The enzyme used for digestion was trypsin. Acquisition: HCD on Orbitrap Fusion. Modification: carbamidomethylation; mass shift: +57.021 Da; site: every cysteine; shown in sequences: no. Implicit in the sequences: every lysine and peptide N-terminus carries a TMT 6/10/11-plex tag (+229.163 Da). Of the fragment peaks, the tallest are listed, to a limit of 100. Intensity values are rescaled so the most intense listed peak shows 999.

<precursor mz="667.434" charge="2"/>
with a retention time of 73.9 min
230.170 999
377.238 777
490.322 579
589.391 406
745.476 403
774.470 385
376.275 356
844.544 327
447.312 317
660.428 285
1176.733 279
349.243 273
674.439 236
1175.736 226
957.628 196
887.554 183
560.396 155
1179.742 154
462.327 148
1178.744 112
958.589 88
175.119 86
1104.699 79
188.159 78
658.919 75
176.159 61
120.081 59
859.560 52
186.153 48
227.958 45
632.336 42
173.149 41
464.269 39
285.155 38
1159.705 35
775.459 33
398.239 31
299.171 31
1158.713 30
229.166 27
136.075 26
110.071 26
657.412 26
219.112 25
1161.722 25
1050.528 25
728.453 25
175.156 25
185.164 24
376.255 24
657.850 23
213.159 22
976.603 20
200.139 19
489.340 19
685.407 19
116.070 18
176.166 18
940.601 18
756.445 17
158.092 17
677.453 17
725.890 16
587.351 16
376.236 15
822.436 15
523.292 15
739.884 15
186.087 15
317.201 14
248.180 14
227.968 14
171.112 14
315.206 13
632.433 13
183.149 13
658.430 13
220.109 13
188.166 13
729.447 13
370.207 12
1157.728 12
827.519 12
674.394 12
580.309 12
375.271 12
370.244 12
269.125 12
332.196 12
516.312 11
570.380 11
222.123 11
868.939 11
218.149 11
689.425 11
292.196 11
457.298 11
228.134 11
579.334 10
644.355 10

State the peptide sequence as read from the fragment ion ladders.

The precursor sits at m/z 667.434 with charge 2+, so the neutral mass is 1332.853 Da.

y ladder, starting at 19.018 for water plus a proton, read from the C-terminus:
y1 376.275: +357.257 = K(+229.16)
y2 447.312: +71.037 = A
y3 560.396: +113.084 = L/I
y4 674.439: +114.043 = N
y5 745.476: +71.037 = A
y6 844.544: +99.068 = V
y7 957.628: +113.084 = L/I
Remaining mass between the last y ion and MH+: 376.23 = F with the terminal +229.16

b-ion ladder, read starting at the N-terminus, from a single proton (1.007):
b1 377.238: +376.231 = F with the terminal +229.16
b2 490.322: +113.084 = L/I
b3 589.391: +99.069 = V
b4 660.428: +71.037 = A
b5 774.470: +114.042 = N
b6 887.554: +113.084 = L/I
b7 958.589: +71.035 = A
Gap from the last b ion to MH+ - H2O: 357.26 = K(+229.16)

The matching sequence is FIVANLAK, which has a calculated mass of 1332.854 Da. Note that the steps do not separate L from I.

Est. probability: 0.99
Marked peaks: imm F 120.081; AN-28 internal 158.092; VA internal 171.112; IV-28 internal 185.164; AN internal 186.087; NL-28 internal 200.139; IV internal 213.159; NL internal 228.134; cleaved tag 230.170; VAN internal 285.155; ANL internal 299.171; a1 349.243; ANLA internal 370.207; y1 376.275; b1 377.238; IVAN internal 398.239; y2 447.312; a2 462.327; b2 490.322; y3 560.396; b3 589.391; a4 632.433; y4-17 657.412; p-18^2 658.430; p-17^2 658.919; b4 660.428; y4 674.439; y5-17 728.453; y5 745.476; b5 774.470; y6-17 827.519; y6 844.544; a6 859.560; b6 887.554; y7-17 940.601; y7 957.628; b7 958.589